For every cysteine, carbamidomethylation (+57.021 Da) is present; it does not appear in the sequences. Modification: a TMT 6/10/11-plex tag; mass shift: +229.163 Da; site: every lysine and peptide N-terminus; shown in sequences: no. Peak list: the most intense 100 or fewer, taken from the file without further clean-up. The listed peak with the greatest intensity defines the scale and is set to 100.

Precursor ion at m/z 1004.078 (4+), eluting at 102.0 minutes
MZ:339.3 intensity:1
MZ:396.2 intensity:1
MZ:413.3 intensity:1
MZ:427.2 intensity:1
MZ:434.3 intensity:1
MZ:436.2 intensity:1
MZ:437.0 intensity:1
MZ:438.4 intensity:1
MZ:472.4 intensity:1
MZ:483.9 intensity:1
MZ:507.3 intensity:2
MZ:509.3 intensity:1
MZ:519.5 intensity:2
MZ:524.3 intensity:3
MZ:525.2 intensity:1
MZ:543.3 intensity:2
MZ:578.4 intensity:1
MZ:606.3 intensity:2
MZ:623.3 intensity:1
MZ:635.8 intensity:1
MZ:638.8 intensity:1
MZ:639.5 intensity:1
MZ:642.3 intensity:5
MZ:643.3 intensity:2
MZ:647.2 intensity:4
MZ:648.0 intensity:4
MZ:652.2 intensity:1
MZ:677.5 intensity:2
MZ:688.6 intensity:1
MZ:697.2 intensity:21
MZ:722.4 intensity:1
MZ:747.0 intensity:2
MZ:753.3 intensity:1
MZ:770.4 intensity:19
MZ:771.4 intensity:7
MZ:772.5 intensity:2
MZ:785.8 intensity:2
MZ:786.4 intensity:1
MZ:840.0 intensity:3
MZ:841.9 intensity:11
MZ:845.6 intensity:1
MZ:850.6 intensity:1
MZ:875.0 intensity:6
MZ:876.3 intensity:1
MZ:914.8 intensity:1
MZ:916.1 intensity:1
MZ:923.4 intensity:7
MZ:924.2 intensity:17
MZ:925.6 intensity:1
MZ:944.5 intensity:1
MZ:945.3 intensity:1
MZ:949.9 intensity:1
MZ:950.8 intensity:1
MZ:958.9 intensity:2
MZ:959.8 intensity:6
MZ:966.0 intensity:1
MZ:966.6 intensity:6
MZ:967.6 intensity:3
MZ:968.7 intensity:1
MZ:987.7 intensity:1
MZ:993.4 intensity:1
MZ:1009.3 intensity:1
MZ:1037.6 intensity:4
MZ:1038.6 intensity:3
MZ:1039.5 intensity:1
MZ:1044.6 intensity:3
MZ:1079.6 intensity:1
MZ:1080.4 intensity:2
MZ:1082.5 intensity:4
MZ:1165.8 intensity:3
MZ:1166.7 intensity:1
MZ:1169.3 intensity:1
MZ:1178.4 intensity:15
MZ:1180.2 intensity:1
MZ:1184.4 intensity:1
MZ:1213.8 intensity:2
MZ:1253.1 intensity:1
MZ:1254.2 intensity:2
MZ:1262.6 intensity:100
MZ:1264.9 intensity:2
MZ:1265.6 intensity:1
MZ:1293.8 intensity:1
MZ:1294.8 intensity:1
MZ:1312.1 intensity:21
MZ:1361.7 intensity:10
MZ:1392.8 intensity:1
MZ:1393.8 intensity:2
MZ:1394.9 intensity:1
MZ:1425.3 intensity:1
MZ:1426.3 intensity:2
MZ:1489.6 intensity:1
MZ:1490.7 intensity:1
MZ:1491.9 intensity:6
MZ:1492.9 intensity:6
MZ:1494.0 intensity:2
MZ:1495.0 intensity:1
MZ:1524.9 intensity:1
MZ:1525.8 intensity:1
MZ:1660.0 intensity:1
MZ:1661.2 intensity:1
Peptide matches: {"QNAVQPVAQQVVPAPVAAVAPAPAPAAPVAPAGRPPRPR": 0.90}
Elemental formula: C178[13C]4H299N54[15N]O47; Theoretical neutral mass: 4012.2802 Da; Bond coverage: 10 of 38; Protein match: Ribonucleases P/MRP protein subunit RPP25 (PAPYR_6540, A0ABQ8UJH5); Species: Paratrimastix pyriformis; Precursor neutral mass: 4012.283 Da; Order not fixed by the main ion series: Q1-A3, P6-V7, Q10-V11, P13-A14, P15-A20, P21-R39
Interpreted peaks:
923.4 → y(19)^2
785.8 → y(25)^3
841.9 → y(27)^3
543.3 → b(3)
642.3 → b(4)
770.4 → b(5)
966.6 → b(7)
1037.6 → b(8)
1165.8 → b(9)
697.2 → b(11)^2
507.3 → y(4)-H2O
1492.9 → y(15)-NH3
643.3 → b(4) iso1
771.4 → b(5) iso1
967.6 → b(7) iso1
1038.6 → b(8) iso1
1166.7 → b(9) iso1
1494.0 → y(15)-NH3 iso1

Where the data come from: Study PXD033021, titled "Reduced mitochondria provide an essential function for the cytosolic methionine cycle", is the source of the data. The sample is from Paratrimastix pyriformis. Sample conditions: material: cells; tmt channels: differential centrifugation subcellular fractions (LOPIT). Proteins were digested with trypsin. For these measurements the instrument was Orbitrap Fusion and fragmentation was done by CID. The fragment scans are low resolution (about ±0.5 m/z).